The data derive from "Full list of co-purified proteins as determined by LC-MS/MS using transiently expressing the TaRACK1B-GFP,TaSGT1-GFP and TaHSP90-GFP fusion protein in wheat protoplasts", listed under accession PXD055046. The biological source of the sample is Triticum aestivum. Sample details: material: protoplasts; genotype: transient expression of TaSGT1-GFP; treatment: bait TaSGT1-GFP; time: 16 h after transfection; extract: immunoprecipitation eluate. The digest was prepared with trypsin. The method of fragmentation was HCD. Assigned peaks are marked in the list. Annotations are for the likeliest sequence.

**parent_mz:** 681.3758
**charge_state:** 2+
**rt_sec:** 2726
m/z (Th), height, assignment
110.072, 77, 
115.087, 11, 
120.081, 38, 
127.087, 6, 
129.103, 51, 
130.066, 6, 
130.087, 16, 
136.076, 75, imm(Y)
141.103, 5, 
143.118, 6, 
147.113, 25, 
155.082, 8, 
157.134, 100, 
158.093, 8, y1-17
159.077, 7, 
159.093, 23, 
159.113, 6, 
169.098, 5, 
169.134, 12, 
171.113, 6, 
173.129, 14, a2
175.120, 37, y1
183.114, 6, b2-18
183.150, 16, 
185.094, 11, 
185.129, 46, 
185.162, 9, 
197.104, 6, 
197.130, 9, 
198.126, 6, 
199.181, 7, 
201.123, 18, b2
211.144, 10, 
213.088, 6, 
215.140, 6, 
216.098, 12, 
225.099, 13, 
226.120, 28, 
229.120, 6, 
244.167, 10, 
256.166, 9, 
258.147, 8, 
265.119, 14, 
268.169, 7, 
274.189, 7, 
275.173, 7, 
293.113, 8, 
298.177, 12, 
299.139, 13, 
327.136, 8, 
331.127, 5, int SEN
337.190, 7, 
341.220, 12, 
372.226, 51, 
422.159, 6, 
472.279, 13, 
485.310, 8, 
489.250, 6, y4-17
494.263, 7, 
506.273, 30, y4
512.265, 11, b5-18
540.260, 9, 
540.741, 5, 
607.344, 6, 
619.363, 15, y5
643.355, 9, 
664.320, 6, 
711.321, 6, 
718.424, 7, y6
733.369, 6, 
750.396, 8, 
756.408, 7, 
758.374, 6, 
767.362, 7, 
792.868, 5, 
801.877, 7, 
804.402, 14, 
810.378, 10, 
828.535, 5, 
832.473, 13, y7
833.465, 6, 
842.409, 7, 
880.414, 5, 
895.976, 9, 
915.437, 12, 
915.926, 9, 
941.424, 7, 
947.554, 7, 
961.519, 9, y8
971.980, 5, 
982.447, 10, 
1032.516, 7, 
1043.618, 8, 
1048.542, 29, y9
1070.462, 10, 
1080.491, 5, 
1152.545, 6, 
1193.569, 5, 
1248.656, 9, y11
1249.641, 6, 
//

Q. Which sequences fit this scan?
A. ISISENVIPAYR
Match confidence: 99%

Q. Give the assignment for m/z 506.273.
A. The ion at m/z 506.273 is y4, corresponding to the last 4 residues (PAYR), charge 1+.

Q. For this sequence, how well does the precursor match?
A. The calculated m/z equals 681.3748; accordingly, the error equals +1.5 ppm.

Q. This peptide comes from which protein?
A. Exocyst subunit Exo70 family protein (CAMPLR22A2D_LOCUS2804, A0A9R1EU21), residues 623 to 634 (other genes whose proteins hold it: 5).